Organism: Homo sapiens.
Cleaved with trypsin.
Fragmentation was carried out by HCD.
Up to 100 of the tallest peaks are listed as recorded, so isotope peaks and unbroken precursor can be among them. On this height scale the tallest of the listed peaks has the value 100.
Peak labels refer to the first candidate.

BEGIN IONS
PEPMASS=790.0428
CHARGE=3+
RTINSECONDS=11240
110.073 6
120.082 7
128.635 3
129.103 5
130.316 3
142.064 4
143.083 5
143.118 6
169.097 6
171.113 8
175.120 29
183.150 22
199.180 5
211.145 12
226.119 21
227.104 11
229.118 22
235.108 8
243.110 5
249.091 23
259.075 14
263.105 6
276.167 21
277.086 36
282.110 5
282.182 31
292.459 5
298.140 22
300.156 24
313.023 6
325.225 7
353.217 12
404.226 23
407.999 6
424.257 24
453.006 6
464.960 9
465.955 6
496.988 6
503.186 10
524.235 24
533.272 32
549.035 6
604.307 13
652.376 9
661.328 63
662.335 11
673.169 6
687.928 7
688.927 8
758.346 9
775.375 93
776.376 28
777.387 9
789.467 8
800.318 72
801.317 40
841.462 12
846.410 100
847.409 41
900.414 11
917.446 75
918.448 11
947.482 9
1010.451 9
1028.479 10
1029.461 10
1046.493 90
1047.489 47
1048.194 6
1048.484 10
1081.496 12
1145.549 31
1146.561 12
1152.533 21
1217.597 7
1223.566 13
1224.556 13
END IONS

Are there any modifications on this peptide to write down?
Yes. On the peptide: acetylation on the N-terminus.

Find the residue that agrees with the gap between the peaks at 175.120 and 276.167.
Spacing 101.047 -> threonine (T), residue mass 101.048.

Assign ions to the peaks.
175.120 y1 +R, 276.167 y2 +T, 404.226 y3 +Q, 533.272 y4 +E, 604.307 y5 +A, 661.328 y6 +G, 775.375 y7 +N, 846.410 y8 +A, 917.446 y9 +A, 1046.493 y10 +E, 1145.549 y11 +V, 503.186 b4, 800.318 b7 +PAE, 1010.451 b9 +PL, 1081.496 b10 +A, 1152.533 b11 +A, 1223.566 b12 +A, 758.346 y7-NH3, 900.414 y9-NH3, 1028.479 y10-H2O, 1029.461 y10-NH3, 143.083 internal AA, 143.118 internal AV-CO, 169.097 internal PA, 171.113 internal AV, 183.150 internal PL-CO, 211.145 internal PL, 227.104 internal EP, 229.118 internal VE, 243.110 internal ANG, 282.182 internal PLA, 298.140 internal AEP, 300.156 internal AVE, 353.217 internal PLAA, 424.257 internal PLAAA, 662.335 y6 13C, 776.376 y7 13C, 801.317 b7 13C, 847.409 y8 13C, 918.448 y9 13C, 1047.489 y10 13C, 1048.484 y10 13C2, 1146.561 y11 13C

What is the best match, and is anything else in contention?
[Acetyl]-MEAEPAEPLAAAVEAANGAEQTR
Estimated confidence: 99%
Also possible: none close

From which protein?
Smoothelin (SMTN, P53814), residues 545 to 567.

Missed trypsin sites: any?
None.

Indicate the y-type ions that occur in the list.
y1, y2, y3, y4, y5, y6, y7, y8, y9, y10 and y11.